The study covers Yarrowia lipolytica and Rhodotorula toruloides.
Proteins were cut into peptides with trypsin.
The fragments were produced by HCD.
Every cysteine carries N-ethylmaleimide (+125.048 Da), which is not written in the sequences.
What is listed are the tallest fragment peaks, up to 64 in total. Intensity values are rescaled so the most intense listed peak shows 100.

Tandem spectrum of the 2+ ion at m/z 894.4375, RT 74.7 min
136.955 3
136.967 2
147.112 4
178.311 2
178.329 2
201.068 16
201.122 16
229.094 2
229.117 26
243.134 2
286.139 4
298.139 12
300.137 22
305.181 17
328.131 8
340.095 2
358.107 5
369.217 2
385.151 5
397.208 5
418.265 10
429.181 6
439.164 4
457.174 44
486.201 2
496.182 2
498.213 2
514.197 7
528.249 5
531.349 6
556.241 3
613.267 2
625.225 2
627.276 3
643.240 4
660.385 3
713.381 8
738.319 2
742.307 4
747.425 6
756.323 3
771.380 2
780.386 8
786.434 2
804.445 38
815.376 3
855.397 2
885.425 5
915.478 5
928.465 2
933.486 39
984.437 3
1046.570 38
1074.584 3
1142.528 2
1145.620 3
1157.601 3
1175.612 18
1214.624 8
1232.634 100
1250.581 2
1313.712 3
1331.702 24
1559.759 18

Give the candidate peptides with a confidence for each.
VECVGELEGSELLGTK (very strong, 99%)

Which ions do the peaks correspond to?
y1: 147.112
y3: 305.181
y4: 418.265
y5: 531.349
y6: 660.385
y7: 747.425
y8: 804.445
y9: 933.486
y10: 1046.570
y11: 1175.612
y12: 1232.634
y13: 1331.702
y14: 1559.759
y14(2+): 780.386
b2: 229.117
b3: 457.174
b4: 556.241
b5: 613.267
b6: 742.307
b7: 855.397
b8: 984.437
y8-18: 786.434
y9-18: 915.478
y11-18: 1157.601
y12-18: 1214.624
y14-18(2+): 771.380
b3-18: 439.164
a2: 201.122
a3: 429.181
a4: 528.249
p-18(2+): 885.425
internal-EL: 243.134
internal-VGE: 286.139
internal-CV-28: 300.137
internal-CV: 328.131
internal-EC-18: 340.095
internal-EC: 358.107
internal-CVG: 385.151
internal-ECVG: 514.197

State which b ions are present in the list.
b2, b3, b4, b5, b6, b7 and b8.

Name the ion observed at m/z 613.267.
The annotation at m/z 613.267 is b5, which stands for the first 5 residues (VECVG), charge 1+.